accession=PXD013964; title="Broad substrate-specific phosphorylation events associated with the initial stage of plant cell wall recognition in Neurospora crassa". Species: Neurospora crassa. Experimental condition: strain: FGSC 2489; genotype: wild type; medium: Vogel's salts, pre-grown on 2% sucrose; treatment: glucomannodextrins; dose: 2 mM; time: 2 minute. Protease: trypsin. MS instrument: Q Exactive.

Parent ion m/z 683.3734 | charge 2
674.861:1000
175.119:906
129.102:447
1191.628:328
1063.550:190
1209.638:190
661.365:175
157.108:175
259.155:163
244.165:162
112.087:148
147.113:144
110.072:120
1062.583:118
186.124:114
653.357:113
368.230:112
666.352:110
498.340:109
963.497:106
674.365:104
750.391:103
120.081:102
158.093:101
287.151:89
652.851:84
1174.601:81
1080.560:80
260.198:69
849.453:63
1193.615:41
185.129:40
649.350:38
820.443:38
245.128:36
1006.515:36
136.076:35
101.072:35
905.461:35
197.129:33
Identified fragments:
m/z 112.087: imm. R-NH3
m/z 120.081: imm. F
m/z 157.108: y_1-H2O
m/z 158.093: y_1-NH3
m/z 175.119: y_1
m/z 186.124: internal-GK
m/z 287.151: b_2-NH3
m/z 649.350: y_6
m/z 674.365: prec-H2O++
m/z 674.861: prec-NH3++
m/z 750.391: y_7
m/z 849.453: y_8
m/z 963.497: y_9
m/z 1006.515: b_9
m/z 1062.583: y_10
m/z 1063.550: b_10
m/z 1174.601: b_11-NH3
m/z 1191.628: b_11
m/z 1209.638: y_11
Plausible peptides:
* RFVNVTMTGGKR - confident, 99%
Mods: none | Formula: C58H100N20O16S | Calculated monoisotopic mass: 1364.7347 Da | Mass error: -1.8 ppm | Explained intensity: 65% | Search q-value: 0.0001 | Protein's organism: Neurospora crassa | Measured neutral mass: 1364.732 Da | Stretches of unproven order: M7-G9